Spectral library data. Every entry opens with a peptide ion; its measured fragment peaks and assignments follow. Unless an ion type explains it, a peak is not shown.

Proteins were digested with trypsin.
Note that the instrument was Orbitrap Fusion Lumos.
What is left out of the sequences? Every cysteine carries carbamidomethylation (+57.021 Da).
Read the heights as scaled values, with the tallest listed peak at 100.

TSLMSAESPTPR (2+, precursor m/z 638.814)
[
m/z=104.0522 rel=3 ion=imm. M;
m/z=159.0764 rel=2 ion=internal SA;
m/z=161.0914 rel=8 ion=a2;
m/z=171.0752 rel=5 ion=b2-H2O;
m/z=173.1275 rel=5 ion=internal SL-CO;
m/z=175.1187 rel=2 ion=y1;
m/z=189.0865 rel=15 ion=b2;
m/z=201.1227 rel=4 ion=internal SL;
m/z=217.1369 rel=8 ion=internal LM-CO;
m/z=219.0792 rel=2 ion=internal MS;
m/z=245.1305 rel=3 ion=internal LM;
m/z=255.1440 rel=5 ion=y2-NH3;
m/z=272.1700 rel=5 ion=y2;
m/z=284.1600 rel=37 ion=b3-H2O;
m/z=302.1711 rel=16 ion=b3;
m/z=470.2726 rel=10 ion=y4;
m/z=557.3030 rel=33 ion=y5;
m/z=686.3438 rel=22 ion=y6;
m/z=757.3820 rel=31 ion=y7;
m/z=826.4027 rel=4 ion=y8-H2O;
m/z=844.4134 rel=100 ion=y8;
m/z=957.4456 rel=5 ion=y9-H2O;
m/z=958.4365 rel=2 ion=y9-NH3;
m/z=975.4551 rel=62 ion=y9;
m/z=1088.5316 rel=16 ion=y10;
m/z=1175.5800 rel=2 ion=y11
]
Chance of being right: 0.99

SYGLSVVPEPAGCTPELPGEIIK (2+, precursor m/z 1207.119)
[
m/z=223.1065 rel=12 ion=a2;
m/z=226.1177 rel=9 ion=internal PAG;
m/z=227.1019 rel=15 ion=internal PE;
m/z=251.1026 rel=17 ion=b2;
m/z=260.1962 rel=8 ion=y2;
m/z=284.1239 rel=12 ion=internal PGE;
m/z=308.1227 rel=45 ion=b3;
m/z=395.1920 rel=9 ion=internal PEPA;
m/z=397.2070 rel=23 ion=internal ELPG;
m/z=403.2004 rel=11 ion=b4-H2O;
m/z=487.1954 rel=10 ion=internal PAGCT;
m/z=490.2274 rel=15 ion=b5-H2O;
m/z=508.2368 rel=11 ion=b5;
m/z=510.2925 rel=13 ion=internal PGEII;
m/z=579.3122 rel=12 ion=a6;
m/z=589.3008 rel=25 ion=b6-H2O;
m/z=607.3066 rel=9 ion=b6;
m/z=656.3954 rel=100 ion=y6;
m/z=706.3779 rel=10 ion=b7;
m/z=769.4756 rel=35 ion=y7;
m/z=854.4269 rel=9 ion=y16 2+;
m/z=995.5732 rel=75 ion=y9;
m/z=1096.6243 rel=23 ion=y10;
m/z=1256.6504 rel=9 ion=y11;
m/z=1313.6726 rel=16 ion=y12;
m/z=1481.7615 rel=33 ion=y14
]
Chance of being right: 0.99

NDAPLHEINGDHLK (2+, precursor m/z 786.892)
[
m/z=110.0711 rel=68 ion=imm. H;
m/z=129.1020 rel=6 ion=y1-H2O;
m/z=147.1126 rel=8 ion=y1;
m/z=202.0819 rel=9 ion=a2;
m/z=223.1545 rel=7 ion=internal LH-CO;
m/z=230.0766 rel=62 ion=b2;
m/z=251.1498 rel=20 ion=internal LH;
m/z=260.1963 rel=17 ion=y2;
m/z=267.1081 rel=9 ion=internal HE;
m/z=284.0868 rel=11 ion=b3-NH3;
m/z=301.1136 rel=43 ion=b3;
m/z=348.2024 rel=10 ion=internal PLH;
m/z=397.2549 rel=29 ion=y3;
m/z=398.1666 rel=14 ion=b4;
m/z=477.2444 rel=13 ion=internal PLHE;
m/z=569.3024 rel=10 ion=y5;
m/z=590.3303 rel=6 ion=internal PLHEI;
m/z=620.3152 rel=11 ion=a6;
m/z=648.3046 rel=12 ion=b6;
m/z=683.3464 rel=20 ion=y6;
m/z=777.3494 rel=11 ion=b7;
m/z=796.4294 rel=28 ion=y7;
m/z=890.4379 rel=9 ion=b8;
m/z=907.4588 rel=14 ion=y8-H2O;
m/z=925.4715 rel=47 ion=y8;
m/z=1044.5175 rel=11 ion=y9-H2O;
m/z=1062.5302 rel=100 ion=y9;
m/z=1159.5037 rel=11 ion=b11-NH3;
m/z=1175.6152 rel=16 ion=y10;
m/z=1176.5266 rel=43 ion=b11;
m/z=1254.6578 rel=12 ion=y11-H2O;
m/z=1272.6663 rel=86 ion=y11;
m/z=1285.5880 rel=27 ion=a12;
m/z=1313.5840 rel=34 ion=b12;
m/z=1343.7048 rel=35 ion=y12;
m/z=1572.7732 rel=44 ion=precursor
]
Chance of being right: 0.99